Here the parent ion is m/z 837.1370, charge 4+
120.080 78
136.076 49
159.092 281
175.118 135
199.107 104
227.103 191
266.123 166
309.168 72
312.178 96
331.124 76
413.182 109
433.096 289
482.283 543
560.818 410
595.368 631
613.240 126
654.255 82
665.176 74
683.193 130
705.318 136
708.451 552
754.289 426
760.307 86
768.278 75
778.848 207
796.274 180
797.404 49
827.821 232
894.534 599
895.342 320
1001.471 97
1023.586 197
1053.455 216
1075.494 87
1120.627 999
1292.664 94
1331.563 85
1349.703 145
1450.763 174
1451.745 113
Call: HQC(triox)SYLVGSHM(ox)AEFLQTGGDPEWLLGLHR [75%]
Precursor neutral mass: 3344.519 Da
Explained peaks: y9+ (1120.627), y5+ (595.368), y7+ (894.534), y6+ (708.451), y4+ (482.283), b13++ (754.289), y9++ (560.818), immonium W (159.092), b14++ (827.821), y8+ (1023.586), internal-PE (227.103), y13+ (1450.763), b2+ (266.123), y12+ (1349.703), y1+ (175.118), internal-PEW (413.182), internal-PE-CO (199.107), y2+ (312.178), y11+ (1292.664), b11++ (654.255), immonium F (120.080), internal-TGGD (331.124), immonium Y (136.076)

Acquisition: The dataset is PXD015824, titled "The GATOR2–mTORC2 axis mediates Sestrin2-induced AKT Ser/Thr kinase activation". This one is from Homo sapiens. HepG2 lysates (CHAPS buffer) Flag-bead pull-down, on-bead reduction, alkylation, trypsin digestion, C18 desalting; nano-LC on 50 cm PepMap C18, 180 min gradient; Orbitrap Fusion, data-dependent CID MS/MS, top speed. The sample: strain: HepG2; material: cell lysate; extract: anti-Flag pull-down; time: 24 h after adenovirus. The proteins had been digested by trypsin. MS/MS on Orbitrap Fusion, fragmentation by HCD.